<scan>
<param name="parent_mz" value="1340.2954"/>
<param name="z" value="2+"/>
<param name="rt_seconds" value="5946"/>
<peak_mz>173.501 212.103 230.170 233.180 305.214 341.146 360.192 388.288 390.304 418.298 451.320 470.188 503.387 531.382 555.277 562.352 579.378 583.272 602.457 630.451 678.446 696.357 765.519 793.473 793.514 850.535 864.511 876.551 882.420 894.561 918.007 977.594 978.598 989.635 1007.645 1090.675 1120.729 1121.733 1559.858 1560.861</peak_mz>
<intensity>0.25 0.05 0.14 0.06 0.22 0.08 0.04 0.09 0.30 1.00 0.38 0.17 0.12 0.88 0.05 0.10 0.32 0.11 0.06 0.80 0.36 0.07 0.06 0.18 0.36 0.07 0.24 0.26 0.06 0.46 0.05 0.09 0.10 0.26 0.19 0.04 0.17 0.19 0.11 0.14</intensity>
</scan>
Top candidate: (tmtpro)-LIVYTILPNEELIADVQK(tmtpro)
Probability: 99%
Calculated monoisotopic mass: 2678.5756 Da | Precursor error: +0.3 ppm | Stretches of unproven order: P8-E11
Identified fragments:
451.320 → y1
579.378 → y2
678.446 → y3
793.473 → y4
864.511 → y5
977.594 → y6
1090.675 → y7
1559.858 → y11
418.298 → b1
531.382 → b2
630.451 → b3
793.514 → b4
894.561 → b5
1007.645 → b6
1120.729 → b7
562.352 → y2-NH3
876.551 → b5-H2O
989.635 → b6-H2O
390.304 → a1
503.387 → a2
602.457 → a3
765.519 → a4
212.103 → internal PN
341.146 → internal PNE
470.188 → internal PNEE
583.272 → internal PNEEL
696.357 → internal PNEELI
305.214 → whole tag
978.598 → y6 isotope
1121.733 → b7 isotope
1560.861 → y11 isotope

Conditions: Sample source (organism): Rattus norvegicus. The sample: material: whole brain. The peptides come from proteins digested with trypsin. The instrument in this experiment was Orbitrap Fusion; ions were fragmented by HCD.